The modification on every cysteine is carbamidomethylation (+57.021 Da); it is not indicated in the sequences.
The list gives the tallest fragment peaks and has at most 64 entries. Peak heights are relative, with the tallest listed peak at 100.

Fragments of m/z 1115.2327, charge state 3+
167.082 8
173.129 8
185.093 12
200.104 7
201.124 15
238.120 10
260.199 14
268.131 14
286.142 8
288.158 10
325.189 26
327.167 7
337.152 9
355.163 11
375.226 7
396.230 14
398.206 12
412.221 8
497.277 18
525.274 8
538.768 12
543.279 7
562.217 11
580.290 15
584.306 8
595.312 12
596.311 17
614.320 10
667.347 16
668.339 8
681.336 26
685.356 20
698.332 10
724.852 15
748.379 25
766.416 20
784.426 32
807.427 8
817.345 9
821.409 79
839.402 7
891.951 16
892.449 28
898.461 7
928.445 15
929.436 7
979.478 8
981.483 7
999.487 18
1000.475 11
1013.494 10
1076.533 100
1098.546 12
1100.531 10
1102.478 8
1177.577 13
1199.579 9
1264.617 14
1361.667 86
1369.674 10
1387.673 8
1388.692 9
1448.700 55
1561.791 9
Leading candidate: SLSPGTAAVGGSSLDSPVQAISPSTPSAPEGYDLK
Certainty: confident
Monoisotopic mass: 3342.6467 Da; Intensity explained: 77%; Protein: F-box only protein 42 (FBXO42, Q6P3S6); Residues: 443-477; Organism: Homo sapiens; Observed mass: 3342.676 Da; Residues the ladder does not order: S1-L2, P4-T6, S12-S16, P17-A20, P29-E30, G31-Y32, L34-K35
What each peak is: 167.08 is int. SP-18; 173.13 is a2; 185.09 is int. SP; 200.10 is int. QA; 201.12 is b2; 260.20 is y2; 268.13 is int. PST-18; 286.14 is int. PST; 288.16 is b3; 325.19 is int. PVQ; 327.17 is int. PGTA; 355.16 is int. APEG; 375.23 is y3; 398.21 is int. PGTAA; 412.22 is int. SPVQ; 497.28 is int. PGTAAV; 525.27 is b6-18; 538.77 is y10^2; 543.28 is b6; 562.22 is int. PEGYD; 580.29 is y11-18^2; 595.31 is y5; 596.31 is b7-18; 614.32 is b7; 667.35 is b8-18; 681.34 is y13^2; 685.36 is b8; 724.85 is y14^2; 766.42 is b9-18; 784.43 is b9; 821.41 is y7; 892.45 is y8; 898.46 is b11; 979.48 is y9; 1076.53 is y10; 1177.58 is y11; 1264.62 is y12; 1361.67 is y13; 1369.67 is b16-18; 1387.67 is b16; 1448.70 is y14; 1561.79 is y15

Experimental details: Source species: Homo sapiens. Fragmentation was carried out by HCD.